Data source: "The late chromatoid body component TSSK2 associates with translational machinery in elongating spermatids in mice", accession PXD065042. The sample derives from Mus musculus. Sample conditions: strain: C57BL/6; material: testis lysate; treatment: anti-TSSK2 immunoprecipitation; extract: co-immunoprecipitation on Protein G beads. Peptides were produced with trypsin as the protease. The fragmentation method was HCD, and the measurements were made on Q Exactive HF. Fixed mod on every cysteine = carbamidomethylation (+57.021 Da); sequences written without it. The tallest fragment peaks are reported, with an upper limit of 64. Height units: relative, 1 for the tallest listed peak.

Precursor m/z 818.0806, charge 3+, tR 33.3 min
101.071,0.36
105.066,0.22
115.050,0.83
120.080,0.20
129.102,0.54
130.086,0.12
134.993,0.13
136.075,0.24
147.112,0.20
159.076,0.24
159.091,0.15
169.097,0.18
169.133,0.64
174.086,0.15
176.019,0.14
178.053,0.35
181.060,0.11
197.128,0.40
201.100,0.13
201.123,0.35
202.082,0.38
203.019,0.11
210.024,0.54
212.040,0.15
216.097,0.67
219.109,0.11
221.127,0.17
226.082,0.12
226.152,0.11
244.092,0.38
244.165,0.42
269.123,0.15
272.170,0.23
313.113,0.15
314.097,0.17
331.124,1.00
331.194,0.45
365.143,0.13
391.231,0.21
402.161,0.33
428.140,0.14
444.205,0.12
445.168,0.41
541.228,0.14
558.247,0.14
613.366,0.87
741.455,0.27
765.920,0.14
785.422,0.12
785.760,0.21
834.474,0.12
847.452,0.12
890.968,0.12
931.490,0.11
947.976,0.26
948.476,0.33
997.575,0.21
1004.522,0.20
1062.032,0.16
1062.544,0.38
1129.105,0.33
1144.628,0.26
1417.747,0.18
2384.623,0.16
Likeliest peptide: (carb)-ASQDINSYLSWFQQKPGKSPK
Confidence: 0.80
Alternative assignments: another sequence or form (confidence 0.20)
Annotation:
y1 147.112
y2 244.165
y3 331.194
y6 613.366
y7 741.455
y9 997.575
y10 1144.628
y12 1417.747
y13^2+ 765.920
y14^2+ 847.452
y15^2+ 890.968
y16^2+ 947.976
y17^2+ 1004.522
y18^2+ 1062.032
b1 115.050
b2 202.082
b4 445.168
b5 558.247
y1-18 129.102
y1-17 130.086
y2-18 226.152
b3-17 313.113
b4-17 428.140
b5-17 541.228
a2 174.086
internal-LS 201.123
internal-SQ 216.097
internal-QD 244.092
internal-SQD 331.124
internal-NSY 365.143
internal-SQDI 444.205
Q immonium 101.071
F immonium 120.080
Y immonium 136.075
W immonium 159.091
y16^2+ isotope 948.476